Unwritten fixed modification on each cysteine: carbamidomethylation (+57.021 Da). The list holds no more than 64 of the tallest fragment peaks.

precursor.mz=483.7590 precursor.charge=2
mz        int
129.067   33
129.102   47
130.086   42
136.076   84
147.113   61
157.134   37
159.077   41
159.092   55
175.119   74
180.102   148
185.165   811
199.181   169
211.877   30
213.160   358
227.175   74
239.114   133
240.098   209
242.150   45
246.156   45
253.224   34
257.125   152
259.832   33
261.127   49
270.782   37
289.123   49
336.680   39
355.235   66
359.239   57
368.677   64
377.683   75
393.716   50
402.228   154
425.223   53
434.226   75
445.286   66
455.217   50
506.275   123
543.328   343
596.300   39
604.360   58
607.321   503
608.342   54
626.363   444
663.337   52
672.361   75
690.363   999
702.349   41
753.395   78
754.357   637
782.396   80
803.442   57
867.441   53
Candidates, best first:
1) VLM[Oxidation]TM[Oxidation]IAR 99%
PTMs: oxidation on M3 and oxidation on M5
Calculated mass: 965.5038 Da
Precursor error: -0.4 ppm
Intensity explained: 58%
Backbone bonds with an ion: 7 of 7
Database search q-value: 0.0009
Order not fixed by the main ion series: none
Matched peaks:
690.363  y6-64
185.165  a2
754.357  y6
607.321  y5
213.160  b2
402.228  y7-64^2+
506.275  y4
434.226  y7^2+
377.683  y6^2+
175.119  y1
368.677  y6-18^2+
359.239  y3
803.442  y7-64
425.223  y7-18^2+
867.441  y7
261.127  int LM[Oxidation]
246.156  y2

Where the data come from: The study covers Spodoptera frugiperda and Trichoplusia ni. Conditions of this sample: strain: High Five; material: cells; extract: tryptic peptides, high pH reversed-phase prefractionated; method: MaxQuant Andromeda peak list, HCD FTMS. The protein sample was treated with trypsin for digestion. These are deconvoluted peaks, so an ion of higher charge, the precursor included, can appear at its 1+ m/z.